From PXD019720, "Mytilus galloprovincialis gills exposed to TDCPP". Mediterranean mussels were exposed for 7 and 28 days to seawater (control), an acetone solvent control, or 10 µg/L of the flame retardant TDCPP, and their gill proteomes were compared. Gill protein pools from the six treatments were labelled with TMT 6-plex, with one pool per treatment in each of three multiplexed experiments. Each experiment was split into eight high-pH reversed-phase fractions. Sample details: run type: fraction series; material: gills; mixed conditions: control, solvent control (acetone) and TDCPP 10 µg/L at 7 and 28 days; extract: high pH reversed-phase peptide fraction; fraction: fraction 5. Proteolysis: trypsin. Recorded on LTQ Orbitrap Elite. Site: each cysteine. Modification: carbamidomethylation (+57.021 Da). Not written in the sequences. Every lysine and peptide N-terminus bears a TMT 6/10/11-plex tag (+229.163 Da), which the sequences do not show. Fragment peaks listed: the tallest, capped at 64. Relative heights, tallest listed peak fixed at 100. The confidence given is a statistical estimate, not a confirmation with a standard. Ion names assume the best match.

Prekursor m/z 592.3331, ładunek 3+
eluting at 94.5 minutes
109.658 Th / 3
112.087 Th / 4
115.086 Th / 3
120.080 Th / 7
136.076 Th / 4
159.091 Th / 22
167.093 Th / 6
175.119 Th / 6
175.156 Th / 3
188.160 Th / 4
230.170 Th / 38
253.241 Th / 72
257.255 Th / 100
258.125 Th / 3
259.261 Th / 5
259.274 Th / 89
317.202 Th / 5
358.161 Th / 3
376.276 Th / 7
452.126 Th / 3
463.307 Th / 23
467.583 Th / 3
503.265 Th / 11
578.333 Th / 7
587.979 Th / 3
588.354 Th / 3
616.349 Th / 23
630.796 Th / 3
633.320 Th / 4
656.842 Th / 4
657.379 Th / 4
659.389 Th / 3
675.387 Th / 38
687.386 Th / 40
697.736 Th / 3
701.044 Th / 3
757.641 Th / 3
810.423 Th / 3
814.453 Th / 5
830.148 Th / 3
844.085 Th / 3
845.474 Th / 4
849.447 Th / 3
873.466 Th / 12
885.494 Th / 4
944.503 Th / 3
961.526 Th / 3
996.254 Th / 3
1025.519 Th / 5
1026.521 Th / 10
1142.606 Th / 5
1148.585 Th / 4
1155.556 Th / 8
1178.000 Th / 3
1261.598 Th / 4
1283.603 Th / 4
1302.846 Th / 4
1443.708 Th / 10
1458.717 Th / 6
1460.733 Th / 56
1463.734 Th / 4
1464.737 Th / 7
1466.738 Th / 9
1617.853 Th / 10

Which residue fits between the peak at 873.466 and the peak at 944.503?
The spacing comes out at 71.037. That corresponds to alanine (A), residue mass 71.037.

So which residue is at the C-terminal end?
K, that is, lysine.

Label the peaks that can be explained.
112.087 is imm R-NH3, 159.091 is imm W, 230.170 is tag ion, 317.202 is b(1), 376.276 is y(1), 463.307 is y(2), 503.265 is b(3), 578.333 is y(3), 588.354 is a(4), 616.349 is b(4), 656.842 is b(10)++, 657.379 is y(4)-H2O, 659.389 is a(5), 675.387 is y(4), 687.386 is b(5), 814.453 is y(5)-NH3, 845.474 is a(6), 873.466 is b(6), 885.494 is y(6)-NH3, 944.503 is b(7), 1142.606 is y(8)-NH3

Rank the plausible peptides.
SGELAWARPDSK (prob. 99%)

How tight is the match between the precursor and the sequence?
A theoretical m/z of 592.3333 puts the error at -0.3 ppm.

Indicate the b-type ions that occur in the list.
b1, b3, b4, b5, b6, b7 and b10.

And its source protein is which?
S-adenosylmethionine synthase (MGAL_10B001377, A0A8B6BFG4), residues 186 to 197.